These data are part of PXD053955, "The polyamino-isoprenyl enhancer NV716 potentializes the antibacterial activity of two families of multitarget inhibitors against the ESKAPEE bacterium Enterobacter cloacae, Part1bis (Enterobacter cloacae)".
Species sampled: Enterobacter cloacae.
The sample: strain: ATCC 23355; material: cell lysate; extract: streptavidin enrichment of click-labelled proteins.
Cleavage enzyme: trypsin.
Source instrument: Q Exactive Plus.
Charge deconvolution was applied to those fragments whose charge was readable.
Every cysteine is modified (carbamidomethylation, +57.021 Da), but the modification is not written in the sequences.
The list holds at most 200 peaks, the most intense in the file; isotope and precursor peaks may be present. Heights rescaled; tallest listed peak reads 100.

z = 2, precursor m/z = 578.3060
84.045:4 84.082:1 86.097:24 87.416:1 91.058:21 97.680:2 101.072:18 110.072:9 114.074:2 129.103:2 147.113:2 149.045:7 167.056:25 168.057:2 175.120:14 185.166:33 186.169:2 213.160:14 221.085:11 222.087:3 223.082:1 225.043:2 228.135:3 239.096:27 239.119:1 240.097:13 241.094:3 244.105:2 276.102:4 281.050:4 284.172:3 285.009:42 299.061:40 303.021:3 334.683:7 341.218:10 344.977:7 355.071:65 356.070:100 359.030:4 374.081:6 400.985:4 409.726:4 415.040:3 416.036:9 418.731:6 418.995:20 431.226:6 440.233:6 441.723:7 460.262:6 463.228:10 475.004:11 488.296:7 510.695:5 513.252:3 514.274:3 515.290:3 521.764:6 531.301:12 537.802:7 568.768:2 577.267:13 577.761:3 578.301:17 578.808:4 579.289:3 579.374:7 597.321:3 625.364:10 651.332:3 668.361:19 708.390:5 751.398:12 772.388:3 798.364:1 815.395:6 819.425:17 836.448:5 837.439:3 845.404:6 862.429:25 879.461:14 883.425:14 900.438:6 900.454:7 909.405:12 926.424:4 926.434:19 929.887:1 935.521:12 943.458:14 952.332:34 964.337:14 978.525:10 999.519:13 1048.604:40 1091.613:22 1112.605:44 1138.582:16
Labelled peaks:
185.166,a2
86.097,imm(L/I)
668.361,y5
101.072,imm(Q)
213.160,b2
175.120,y1
879.461,y7-64
943.458,y7
531.301,y4
751.398,y6-64
341.218,b3
978.525,y8-64
110.072,imm(H)
334.683,y5^2+
460.262,y3
815.395,y6
521.764,y8^2+
926.424,y7-17
84.045,imm(Q-17)
651.332,y5-17
513.252,y8-17^2+
514.274,y4-17
186.169,a2 isotope
798.364,y6-17
Candidate peptides:
1. IVQM[Oxidation]HANK[Carbamyl]R	0.75